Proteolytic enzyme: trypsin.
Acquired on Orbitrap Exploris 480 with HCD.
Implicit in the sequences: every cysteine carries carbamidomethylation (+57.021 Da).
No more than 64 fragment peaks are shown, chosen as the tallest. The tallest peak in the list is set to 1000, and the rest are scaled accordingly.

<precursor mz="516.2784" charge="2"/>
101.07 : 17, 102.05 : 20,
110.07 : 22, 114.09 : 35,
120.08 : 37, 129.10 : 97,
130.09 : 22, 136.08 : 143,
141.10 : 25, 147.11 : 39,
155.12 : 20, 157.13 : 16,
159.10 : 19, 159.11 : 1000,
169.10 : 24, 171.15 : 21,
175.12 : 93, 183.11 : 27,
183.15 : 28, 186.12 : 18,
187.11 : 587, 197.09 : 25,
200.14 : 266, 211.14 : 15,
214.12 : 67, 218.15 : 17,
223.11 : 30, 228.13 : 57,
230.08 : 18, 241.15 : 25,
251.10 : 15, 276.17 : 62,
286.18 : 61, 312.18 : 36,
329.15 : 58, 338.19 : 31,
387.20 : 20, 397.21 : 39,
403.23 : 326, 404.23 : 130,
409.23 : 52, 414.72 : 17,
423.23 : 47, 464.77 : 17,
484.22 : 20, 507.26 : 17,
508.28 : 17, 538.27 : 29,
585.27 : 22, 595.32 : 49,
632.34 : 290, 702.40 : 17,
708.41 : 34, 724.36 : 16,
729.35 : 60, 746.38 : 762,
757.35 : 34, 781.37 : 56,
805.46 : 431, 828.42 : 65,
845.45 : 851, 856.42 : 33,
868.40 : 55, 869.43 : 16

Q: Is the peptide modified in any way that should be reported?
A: None to report.

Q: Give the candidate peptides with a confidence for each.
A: SVVNDIQTR (near certain)

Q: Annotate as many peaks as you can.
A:
m/z 175.12: y1
m/z 276.17: y2
m/z 404.23: y3
m/z 632.34: y5
m/z 746.38: y6
m/z 845.45: y7
m/z 423.23: y7++
m/z 187.11: b2
m/z 286.18: b3
m/z 387.20: y3-NH3
m/z 729.35: y6-NH3
m/z 828.42: y7-NH3
m/z 169.10: b2-H2O
m/z 159.11: a2
m/z 186.12: int. VN-CO
m/z 214.12: int. VN
m/z 230.08: int. ND
m/z 329.15: int. VND
m/z 101.07: imm. Q

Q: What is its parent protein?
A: AcrB/AcrD/AcrF family protein (DWX27_21250, A0AAQ0LJA6, Bacteroides intestinalis), residues 834 to 842; it is shared, with other genes numbering 2.